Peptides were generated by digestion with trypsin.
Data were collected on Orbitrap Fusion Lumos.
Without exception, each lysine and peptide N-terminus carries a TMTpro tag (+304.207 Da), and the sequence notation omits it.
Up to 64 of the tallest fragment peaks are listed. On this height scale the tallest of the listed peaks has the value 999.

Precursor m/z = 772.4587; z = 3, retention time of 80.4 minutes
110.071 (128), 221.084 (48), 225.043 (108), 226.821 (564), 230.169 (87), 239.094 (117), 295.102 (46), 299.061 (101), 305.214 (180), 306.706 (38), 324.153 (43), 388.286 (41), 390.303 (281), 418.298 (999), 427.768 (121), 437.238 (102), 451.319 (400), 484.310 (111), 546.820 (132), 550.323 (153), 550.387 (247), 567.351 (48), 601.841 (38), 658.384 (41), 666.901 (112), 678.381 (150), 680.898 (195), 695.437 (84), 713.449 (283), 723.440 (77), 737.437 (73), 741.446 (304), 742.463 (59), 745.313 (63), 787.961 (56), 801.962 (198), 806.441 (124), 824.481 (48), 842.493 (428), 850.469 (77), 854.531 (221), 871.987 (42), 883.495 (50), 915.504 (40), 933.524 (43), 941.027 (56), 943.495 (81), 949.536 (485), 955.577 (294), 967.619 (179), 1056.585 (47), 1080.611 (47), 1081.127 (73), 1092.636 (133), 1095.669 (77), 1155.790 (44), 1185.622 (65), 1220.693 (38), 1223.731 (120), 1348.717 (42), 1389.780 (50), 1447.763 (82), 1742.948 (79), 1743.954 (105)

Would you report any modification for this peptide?
No, nothing to report.

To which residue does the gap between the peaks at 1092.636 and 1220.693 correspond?
Taking the difference yields 128.057, in agreement with glutamine (Q), residue mass 128.059.

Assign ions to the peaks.
110.07 Imm-H, 305.21 intact tag, 324.15 internal PPE, 390.30 a1, 418.30 b1, 437.24 internal PPEL, 451.32 y1, 546.82 y6^2+, 550.32 internal PPELL, 550.39 y2, 601.84 y7-H2O^2+, 678.38 internal PPELLQ, 680.90 b9^2+, 695.44 y3-H2O, 713.45 y3, 723.44 b4-H2O, 737.44 b10^2+, 741.45 b4, 787.96 y10^2+, 801.96 b11^2+, 824.48 y4-H2O, 842.49 y4, 854.53 b5, 883.50 b12^2+, 941.03 y13-NH3^2+, 949.54 y13^2+, 955.58 y5, 967.62 b6, 1092.64 y6, 1095.67 b7, 1220.69 y7, 1223.73 b8

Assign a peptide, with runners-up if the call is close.
IPPELLQQHLEYVK, probability 99%